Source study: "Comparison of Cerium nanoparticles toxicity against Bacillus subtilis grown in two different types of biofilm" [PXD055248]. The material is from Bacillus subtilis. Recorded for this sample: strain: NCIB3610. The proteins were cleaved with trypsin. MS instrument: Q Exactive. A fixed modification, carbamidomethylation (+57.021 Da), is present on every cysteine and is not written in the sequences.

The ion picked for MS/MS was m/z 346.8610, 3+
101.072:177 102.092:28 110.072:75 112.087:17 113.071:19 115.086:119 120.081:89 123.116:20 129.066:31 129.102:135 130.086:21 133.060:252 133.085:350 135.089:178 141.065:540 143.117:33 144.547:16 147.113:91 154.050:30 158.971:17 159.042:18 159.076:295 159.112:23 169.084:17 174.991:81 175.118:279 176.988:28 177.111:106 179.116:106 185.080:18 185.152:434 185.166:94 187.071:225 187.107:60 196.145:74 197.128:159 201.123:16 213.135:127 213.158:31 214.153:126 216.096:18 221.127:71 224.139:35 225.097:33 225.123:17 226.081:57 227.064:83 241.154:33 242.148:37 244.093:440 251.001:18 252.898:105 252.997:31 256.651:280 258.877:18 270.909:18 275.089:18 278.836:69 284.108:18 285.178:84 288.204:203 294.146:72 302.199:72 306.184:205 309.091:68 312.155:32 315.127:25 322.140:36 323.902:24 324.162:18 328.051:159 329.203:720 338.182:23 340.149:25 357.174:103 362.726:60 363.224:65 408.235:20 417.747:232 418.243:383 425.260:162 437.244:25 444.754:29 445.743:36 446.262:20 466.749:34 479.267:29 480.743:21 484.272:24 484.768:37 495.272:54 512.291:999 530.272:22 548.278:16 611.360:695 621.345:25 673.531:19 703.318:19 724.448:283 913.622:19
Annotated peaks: 175.118 [y1 +R], 288.204 [y2 +L], 425.260 [y3 +H], 213.135 [y3^2+], 512.291 [y4 +S], 256.651 [y4^2+], 611.360 [y5 +V], 306.184 [y5^2+], 724.448 [y6 +L], 362.726 [y6^2+], 484.272 [y8^2+ +DQ], 187.071 [b2 +AD], 315.127 [b3 +Q], 408.235 [y3-NH3], 495.272 [y4-NH3], 417.747 [y7-H2O^2+], 418.243 [y7-NH3^2+], 159.076 [a2], 159.112 [VS-CO internal], 185.166 [LV-CO internal], 187.107 [VS internal], 213.158 [LV internal], 214.153 [QL-CO internal], 216.096 [DQ-CO internal], 225.097 [SH internal], 242.148 [QL internal], 244.093 [DQ internal], 338.182 [SHL internal], 357.174 [DQL internal], 101.072 [immonium Q], 110.072 [immonium H], 112.087 [immonium R-NH3]
Sequence: ADQLVSHLR [0.99]
Elemental formula: C44H75N15O14
Monoisotopic mass: 1037.5618 Da
Mass error: -0.6 ppm
Bonds covered: 8 of 8
Source protein: Putative phosphoesterase YjcG (yjcG, O31629)
Protein's organism: Bacillus subtilis
Observed mass: 1037.561 Da